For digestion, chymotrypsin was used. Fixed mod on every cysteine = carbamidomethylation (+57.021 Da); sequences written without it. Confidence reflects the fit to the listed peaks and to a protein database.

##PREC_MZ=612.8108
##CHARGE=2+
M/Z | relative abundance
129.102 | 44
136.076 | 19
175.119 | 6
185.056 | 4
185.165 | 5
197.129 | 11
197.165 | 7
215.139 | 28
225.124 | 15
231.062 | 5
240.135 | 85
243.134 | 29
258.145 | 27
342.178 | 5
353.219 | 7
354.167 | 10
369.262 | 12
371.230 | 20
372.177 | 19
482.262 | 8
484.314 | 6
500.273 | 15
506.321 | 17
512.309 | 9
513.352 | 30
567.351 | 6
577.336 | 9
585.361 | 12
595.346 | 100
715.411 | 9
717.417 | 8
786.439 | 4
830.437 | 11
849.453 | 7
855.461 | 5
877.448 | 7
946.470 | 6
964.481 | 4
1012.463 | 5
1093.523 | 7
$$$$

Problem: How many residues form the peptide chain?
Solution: 10 amino acid residues.

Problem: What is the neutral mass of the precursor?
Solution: The expression (m/z − 1.00728) × 2 evaluates to 1223.607 Da.

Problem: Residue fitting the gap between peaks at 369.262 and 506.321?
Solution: It works out to 137.059, which fits histidine (H) (residue mass 137.059).

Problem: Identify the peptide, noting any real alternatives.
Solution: {"VIRHPNCSEL": 0.99}

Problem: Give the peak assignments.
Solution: 185.165 -> a2 | 243.134 -> y2-H2O | 369.262 -> b3 | 506.321 -> b4 | 585.361 -> b5-H2O | 717.417 -> b6 | 849.453 -> a7 | 877.448 -> b7 | 946.470 -> b8-H2O | 964.481 -> b8 | 1012.463 -> y8 | 1093.523 -> b9

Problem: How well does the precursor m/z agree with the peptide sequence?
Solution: The deviation from the calculated m/z of 612.8113 is -0.9 ppm.

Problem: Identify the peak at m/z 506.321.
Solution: The ion b4 gives the peak at m/z 506.321; it corresponds to the first 4 residues (VIRH), charge 1+.